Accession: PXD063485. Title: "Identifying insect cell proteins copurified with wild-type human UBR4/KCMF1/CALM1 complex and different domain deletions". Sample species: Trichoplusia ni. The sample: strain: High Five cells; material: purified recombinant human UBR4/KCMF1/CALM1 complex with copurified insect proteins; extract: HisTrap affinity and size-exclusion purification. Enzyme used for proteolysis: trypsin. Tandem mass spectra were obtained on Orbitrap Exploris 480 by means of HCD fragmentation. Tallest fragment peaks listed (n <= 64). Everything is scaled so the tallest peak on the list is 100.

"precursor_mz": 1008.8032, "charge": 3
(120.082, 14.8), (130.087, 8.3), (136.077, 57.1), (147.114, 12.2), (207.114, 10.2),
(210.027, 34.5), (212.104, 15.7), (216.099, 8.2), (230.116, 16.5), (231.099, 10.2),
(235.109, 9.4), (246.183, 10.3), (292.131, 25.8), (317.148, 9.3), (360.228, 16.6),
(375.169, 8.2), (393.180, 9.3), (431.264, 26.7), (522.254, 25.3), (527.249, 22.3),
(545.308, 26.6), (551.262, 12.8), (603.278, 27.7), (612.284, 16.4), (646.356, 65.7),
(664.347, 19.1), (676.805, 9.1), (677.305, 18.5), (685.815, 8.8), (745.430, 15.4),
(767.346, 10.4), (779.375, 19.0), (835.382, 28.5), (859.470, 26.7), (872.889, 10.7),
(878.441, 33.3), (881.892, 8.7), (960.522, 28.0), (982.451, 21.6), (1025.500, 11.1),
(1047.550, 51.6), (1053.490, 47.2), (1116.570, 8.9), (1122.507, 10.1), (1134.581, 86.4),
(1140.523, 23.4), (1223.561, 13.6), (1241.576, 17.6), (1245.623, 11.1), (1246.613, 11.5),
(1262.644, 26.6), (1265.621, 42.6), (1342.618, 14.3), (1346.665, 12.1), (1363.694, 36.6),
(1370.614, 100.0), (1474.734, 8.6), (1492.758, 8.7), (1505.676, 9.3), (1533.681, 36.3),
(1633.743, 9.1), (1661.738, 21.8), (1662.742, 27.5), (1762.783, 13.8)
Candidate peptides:
#1 SFMRPSEFASTEYQTQSSTNVTNANVK: 99%
Mods: none
Elemental formula: C128H198N36O47S
Calculated mass: 3023.3931 Da
Explained intensity: 85%
Cleavages seen: 22 of 26
Species: Trichoplusia ni
Observed mass: 3023.388 Da
Order not shown by the fragments: S1-F2, M3-R4, P5-E7
Ions assigned:
1370.61	b12+
1134.58	y11+
646.36	y6+
136.08	imm. Y
1047.55	y10+
1053.49	b9+
1363.69	y13+
1533.68	b13+
835.38	b7+
960.52	y9+
1662.74	b14+ isotope
431.26	y4+
859.47	y8+
1262.64	y12+
545.31	y5+
292.13	int. YQ
522.25	b4+
1140.52	b10+
527.25	b9++
1661.74	b14+
982.45	b8+
677.31	b12-NH3++
1241.58	b11+
360.23	y3+
230.12	int. QT
612.28	b11-H2O++
212.10	int. QT-H2O
745.43	y7+
120.08	imm. F
1342.62	a12+
1762.78	b15+
1223.56	b11-H2O+
147.11	y1+
1346.67	y13-NH3+
1245.62	y12-NH3+
1025.50	a9+
872.89	b15-H2O++
767.35	b13++
246.18	y2+
207.11	a2+
231.10	int. TE
1122.51	b10-H2O+
235.11	b2+
1505.68	a13+
393.18	int. YQT
317.15	int. TQS
1633.74	a14+
676.81	b12-H2O++
1116.57	y11-H2O+
685.82	b12++
881.89	b15++
1474.73	y14-NH3+
130.09	y1-NH3+
375.17	int. YQT-H2O
216.10	int. QS